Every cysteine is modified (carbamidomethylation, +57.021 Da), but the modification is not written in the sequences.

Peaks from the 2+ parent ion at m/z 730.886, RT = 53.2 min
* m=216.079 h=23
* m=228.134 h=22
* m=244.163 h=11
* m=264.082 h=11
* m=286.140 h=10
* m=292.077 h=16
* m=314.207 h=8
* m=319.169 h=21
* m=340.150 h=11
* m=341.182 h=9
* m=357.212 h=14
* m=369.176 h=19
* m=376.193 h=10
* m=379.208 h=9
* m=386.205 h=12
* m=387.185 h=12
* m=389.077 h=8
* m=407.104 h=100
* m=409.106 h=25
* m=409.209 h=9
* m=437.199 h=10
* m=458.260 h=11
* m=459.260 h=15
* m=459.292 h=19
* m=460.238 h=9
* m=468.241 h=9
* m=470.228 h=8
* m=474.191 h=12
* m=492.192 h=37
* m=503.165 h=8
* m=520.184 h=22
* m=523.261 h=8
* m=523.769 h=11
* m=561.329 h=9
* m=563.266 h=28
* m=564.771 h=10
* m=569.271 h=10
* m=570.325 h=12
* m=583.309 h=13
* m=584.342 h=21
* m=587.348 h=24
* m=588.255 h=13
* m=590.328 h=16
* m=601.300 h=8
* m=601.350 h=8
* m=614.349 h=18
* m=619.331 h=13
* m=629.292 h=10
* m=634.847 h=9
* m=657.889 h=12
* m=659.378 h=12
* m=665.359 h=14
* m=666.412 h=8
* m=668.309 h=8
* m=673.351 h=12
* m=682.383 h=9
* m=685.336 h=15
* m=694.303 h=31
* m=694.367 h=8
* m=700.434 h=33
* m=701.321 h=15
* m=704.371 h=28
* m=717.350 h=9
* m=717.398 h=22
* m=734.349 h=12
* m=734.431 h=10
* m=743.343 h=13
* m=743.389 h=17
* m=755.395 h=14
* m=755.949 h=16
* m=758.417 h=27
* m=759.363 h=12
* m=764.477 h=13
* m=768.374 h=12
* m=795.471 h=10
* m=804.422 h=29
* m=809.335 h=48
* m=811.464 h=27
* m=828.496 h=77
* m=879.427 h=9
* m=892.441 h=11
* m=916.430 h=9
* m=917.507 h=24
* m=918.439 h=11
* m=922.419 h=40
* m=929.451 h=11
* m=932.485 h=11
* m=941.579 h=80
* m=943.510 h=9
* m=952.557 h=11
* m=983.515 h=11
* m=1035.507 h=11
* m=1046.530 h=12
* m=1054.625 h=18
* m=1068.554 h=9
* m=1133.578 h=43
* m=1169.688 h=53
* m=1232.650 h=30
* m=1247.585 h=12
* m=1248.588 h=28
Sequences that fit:
  CMDIIQLQQLAK (prob. 0.50)
  CMDILQLQQLAK (prob. 0.50)
I/L variants: identical fragment masses.
Measured neutral mass: 1459.757 Da
Explained peaks under the best match:
459.292,y4
587.348,y5
700.434,y6
828.496,y7
941.579,y8
1169.688,y10
292.077,b2
407.104,b3
520.184,b4
314.207,y3-17
570.325,y5-17
811.464,y7-17
264.082,a2
492.192,a4

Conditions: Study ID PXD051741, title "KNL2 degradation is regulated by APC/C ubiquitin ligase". The sample under study is from Arabidopsis thaliana. Recorded for this sample: extract: IgG bead affinity purification, in-gel tryptic digest. Digest: trypsin. Acquisition instrument: maXis.